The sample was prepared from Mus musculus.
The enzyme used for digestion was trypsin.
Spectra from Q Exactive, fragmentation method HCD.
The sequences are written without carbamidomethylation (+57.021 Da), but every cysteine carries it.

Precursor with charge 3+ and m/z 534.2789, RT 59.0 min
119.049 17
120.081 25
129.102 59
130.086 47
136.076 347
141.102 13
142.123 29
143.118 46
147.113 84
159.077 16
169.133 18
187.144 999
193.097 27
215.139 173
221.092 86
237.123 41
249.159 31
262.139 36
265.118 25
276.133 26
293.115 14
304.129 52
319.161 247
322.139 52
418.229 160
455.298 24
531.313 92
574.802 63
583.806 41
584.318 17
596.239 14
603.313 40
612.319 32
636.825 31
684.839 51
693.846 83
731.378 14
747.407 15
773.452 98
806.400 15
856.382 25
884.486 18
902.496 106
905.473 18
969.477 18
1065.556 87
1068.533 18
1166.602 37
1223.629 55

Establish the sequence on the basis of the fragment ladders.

The precursor at m/z 534.2789 with charge 3+ has a neutral mass of 1599.815 Da.

From a start of water plus a proton (19.018), the y ions read from the C-terminal end:
y1 147.113: +128.095 = K
y2 262.139: +115.026 = D
y3 319.161: +57.022 = G
y4 418.229: +99.068 = V
y5 531.313: +113.084 = L/I
y? 773.452: +242.139 = tentatively E + L/I, or K + N, order unknown
y? 902.496: +129.044 = E
y? 1065.556: +163.060 = Y
y? 1166.602: +101.046 = T
y? 1223.629: +57.027 = G
Whole peptide (MH+) minus the last y ion: 377.19 = an unread stretch

So far the sequence reads (377.19 Da)GTYE(242.139 Da)LVGDK, with masses in place of the unread parts. Any L could be I.

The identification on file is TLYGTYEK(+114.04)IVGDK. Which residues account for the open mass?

377.19 Da is TLY, whose residues add up to 377.195.
242.139 Da is K(+114.04), whose residues add up to 242.138.
The whole peptide comes to 1599.814 Da, against 1599.815 measured.

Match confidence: 99%
Annotation:
- y1-H2O, 129.102
- y1-NH3, 130.086
- Imm-Y, 136.076
- y1, 147.113
- internal GT, 159.077
- a2, 187.144
- internal YG-CO, 193.097
- b2, 215.139
- internal YG, 221.092
- internal TY-CO, 237.123
- y2, 262.139
- internal TY, 265.118
- internal YE, 293.115
- internal YGT-H2O, 304.129
- y3, 319.161
- internal YGT, 322.139
- y4, 418.229
- internal K(+114.04)IV, 455.298
- y5, 531.313
- y9-H2O++, 574.802
- y9++, 583.806
- y10-H2O++, 603.313
- y10++, 612.319
- y11-H2O++, 684.839
- y11++, 693.846
- y6, 773.452
- y7-H2O, 884.486
- y7, 902.496
- y8, 1065.556
- y9, 1166.602
- y10, 1223.629